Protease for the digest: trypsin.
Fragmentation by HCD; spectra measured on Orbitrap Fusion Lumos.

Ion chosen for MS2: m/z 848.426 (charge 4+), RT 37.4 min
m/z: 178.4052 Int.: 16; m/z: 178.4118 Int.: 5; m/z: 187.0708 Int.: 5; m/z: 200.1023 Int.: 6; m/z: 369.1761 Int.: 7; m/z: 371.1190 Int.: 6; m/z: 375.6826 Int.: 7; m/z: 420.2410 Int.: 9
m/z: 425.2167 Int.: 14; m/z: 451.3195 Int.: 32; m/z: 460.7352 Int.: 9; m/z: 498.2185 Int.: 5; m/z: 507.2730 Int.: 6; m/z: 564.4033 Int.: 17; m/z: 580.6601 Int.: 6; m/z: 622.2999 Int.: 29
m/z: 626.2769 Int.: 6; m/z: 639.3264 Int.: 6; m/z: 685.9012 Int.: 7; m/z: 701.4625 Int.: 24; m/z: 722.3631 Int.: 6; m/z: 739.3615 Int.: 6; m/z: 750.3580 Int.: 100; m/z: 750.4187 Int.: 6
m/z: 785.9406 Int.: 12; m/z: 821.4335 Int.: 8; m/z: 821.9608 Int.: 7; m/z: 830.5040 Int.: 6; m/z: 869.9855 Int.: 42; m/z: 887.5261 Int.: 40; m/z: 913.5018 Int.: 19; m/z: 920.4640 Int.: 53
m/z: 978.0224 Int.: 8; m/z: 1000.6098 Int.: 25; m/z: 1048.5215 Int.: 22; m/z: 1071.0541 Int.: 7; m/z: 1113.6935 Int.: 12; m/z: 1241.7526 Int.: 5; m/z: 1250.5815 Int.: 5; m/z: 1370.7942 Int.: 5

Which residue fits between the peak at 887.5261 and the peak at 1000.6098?
Taking the difference yields 113.0837, in agreement with leucine or isoleucine (L/I), residue mass 113.0841.

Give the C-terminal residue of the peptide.
K (lysine).

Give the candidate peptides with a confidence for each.
(+304.21)-DSDQVAQSDGEESPAAEEQLLGEHIK(+304.21)
Confidence in the match: 0.99

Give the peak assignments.
750.3580 → b4
920.4640 → b6
869.9855 → y13++
887.5261 → y5
451.3195 → y1
622.2999 → b3
1000.6098 → y6
701.4625 → y3
1048.5215 → b7
913.5018 → y14++
564.4033 → y2
785.9406 → y11++
1113.6935 → y7
420.2410 → b1
978.0224 → y15++
685.9012 → y9++
369.1761 → internal PAAE
1071.0541 → y17++
200.1023 → internal AQ
507.2730 → b2
626.2769 → internal PAAEEQ
830.5040 → y4
750.4187 → y10++
722.3631 → a4
1250.5815 → b9
187.0708 → internal GE
498.2185 → internal PAAEE
1370.7942 → y9
1241.7526 → y8

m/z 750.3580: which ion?
mz=750.3580; ion=b4; description=the first 4 residues (DSDQ), charge 1+

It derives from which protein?
Protein transport protein Sec31A (SEC31A, O94979), residues 520 to 545.

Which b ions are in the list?
b1, b2, b3, b4, b6, b7 and b9.